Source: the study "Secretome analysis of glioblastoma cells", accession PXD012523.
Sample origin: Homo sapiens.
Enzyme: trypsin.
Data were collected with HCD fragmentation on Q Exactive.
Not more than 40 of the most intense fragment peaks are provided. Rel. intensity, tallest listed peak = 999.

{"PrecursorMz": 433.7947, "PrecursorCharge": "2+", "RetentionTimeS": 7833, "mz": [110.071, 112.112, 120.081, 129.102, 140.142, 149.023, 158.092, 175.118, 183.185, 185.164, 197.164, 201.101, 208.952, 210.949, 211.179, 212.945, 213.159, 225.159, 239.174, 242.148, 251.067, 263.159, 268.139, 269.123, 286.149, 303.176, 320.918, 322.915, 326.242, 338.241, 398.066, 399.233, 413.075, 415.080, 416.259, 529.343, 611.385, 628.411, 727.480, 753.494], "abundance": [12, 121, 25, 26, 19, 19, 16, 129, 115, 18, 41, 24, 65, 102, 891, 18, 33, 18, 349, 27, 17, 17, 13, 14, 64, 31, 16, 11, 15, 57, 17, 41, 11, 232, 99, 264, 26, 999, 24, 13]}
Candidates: {"[Delta:H(2)C(2)]-IVVLLQR": 0.85}
PTMs: an acetaldehyde adduct on the N-terminus | Calculated mass: 865.5749 Da | Bond coverage: 6 of 6 | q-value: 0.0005 | Protein: Proteasome activator complex subunit 1 (PSME1, Q06323) | Location: 110-116 | Organism: Homo sapiens | Measured neutral mass: 865.575 Da | Stretches of unproven order: none
Explained peaks: y1 (175.118) | y2 (303.176) | y3 (416.259) | y4 (529.343) | y5 (628.411) | y6 (727.480) | b2 (239.174) | b3 (338.241) | y1-NH3 (158.092) | y2-NH3 (286.149) | y3-NH3 (399.233) | y5-NH3 (611.385) | a1 (112.112) | a2 (211.179) | int. VL-CO (185.164) | int. VL (213.159) | int. LQ (242.148) | int. VLL (326.242)